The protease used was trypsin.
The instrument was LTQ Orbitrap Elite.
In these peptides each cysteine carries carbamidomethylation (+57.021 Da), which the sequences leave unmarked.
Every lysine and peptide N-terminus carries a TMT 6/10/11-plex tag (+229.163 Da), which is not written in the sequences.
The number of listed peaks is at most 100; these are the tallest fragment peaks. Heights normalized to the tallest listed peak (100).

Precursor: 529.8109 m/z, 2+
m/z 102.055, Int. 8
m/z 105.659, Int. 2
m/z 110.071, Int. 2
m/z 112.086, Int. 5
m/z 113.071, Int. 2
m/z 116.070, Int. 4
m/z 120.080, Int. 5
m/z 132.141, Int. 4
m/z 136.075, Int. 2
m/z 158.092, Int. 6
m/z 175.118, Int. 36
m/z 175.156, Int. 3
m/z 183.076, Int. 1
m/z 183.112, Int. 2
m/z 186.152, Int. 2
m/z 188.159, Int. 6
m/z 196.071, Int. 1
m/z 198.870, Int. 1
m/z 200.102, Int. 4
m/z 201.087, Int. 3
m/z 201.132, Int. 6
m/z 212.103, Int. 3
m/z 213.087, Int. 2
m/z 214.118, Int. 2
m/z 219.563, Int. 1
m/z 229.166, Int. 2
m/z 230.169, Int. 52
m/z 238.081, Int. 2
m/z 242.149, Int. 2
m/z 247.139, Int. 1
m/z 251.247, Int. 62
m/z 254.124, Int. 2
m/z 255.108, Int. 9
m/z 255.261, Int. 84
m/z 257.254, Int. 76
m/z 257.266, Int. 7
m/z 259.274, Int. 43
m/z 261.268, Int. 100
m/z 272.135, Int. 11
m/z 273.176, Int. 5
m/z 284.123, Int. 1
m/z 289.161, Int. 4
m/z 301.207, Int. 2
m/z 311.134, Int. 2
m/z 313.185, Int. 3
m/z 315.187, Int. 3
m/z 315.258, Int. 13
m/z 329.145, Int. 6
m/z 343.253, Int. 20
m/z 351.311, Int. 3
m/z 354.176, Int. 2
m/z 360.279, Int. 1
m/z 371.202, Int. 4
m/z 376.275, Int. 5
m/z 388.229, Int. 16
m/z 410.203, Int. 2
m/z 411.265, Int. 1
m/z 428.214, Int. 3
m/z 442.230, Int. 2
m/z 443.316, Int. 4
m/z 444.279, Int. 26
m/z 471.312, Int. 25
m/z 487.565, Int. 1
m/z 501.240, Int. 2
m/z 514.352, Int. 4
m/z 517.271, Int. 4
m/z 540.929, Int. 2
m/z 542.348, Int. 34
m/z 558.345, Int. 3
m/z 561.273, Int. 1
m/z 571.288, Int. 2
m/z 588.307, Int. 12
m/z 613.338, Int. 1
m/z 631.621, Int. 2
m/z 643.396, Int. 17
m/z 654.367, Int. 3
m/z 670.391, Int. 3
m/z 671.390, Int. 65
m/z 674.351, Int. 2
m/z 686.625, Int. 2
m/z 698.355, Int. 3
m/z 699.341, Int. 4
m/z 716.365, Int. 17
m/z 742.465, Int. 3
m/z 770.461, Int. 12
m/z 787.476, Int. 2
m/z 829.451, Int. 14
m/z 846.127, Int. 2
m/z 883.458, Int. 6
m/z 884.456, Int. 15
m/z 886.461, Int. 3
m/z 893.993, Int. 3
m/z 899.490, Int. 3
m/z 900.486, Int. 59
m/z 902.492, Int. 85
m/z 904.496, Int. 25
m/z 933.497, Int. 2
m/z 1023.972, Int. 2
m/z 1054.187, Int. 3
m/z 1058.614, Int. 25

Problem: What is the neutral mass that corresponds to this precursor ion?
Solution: Using (m/z − 1.00728) × 2, the mass is 1057.607 Da.

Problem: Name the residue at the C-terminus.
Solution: Arginine, i.e. R.

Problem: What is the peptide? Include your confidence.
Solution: LQAEVNR
Conf.: 99%
Not ruled out: none

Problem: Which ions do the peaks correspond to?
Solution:
ion	m/z
E immonium	102.055
R-NH3 immonium	112.086
y1-NH3	158.092
y1	175.118
intact tag	230.169
y2-NH3	272.135
y2	289.161
internal-QAE-H2O	311.134
a1	315.258
internal-QAE	329.145
b1	343.253
y3-NH3	371.202
y3	388.229
internal-QAEV	428.214
a2	443.316
b2	471.312
a3	514.352
y4	517.271
b3	542.348
y5-NH3	571.288
y5	588.307
a4	643.396
b4-NH3	654.367
b4	671.390
y6-H2O	698.355
y6-NH3	699.341
y6	716.365
a5	742.465
b5	770.461
precursor	1058.614

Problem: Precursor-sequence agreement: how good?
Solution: The calculated m/z comes out at 529.8114, for an error of -1.0 ppm.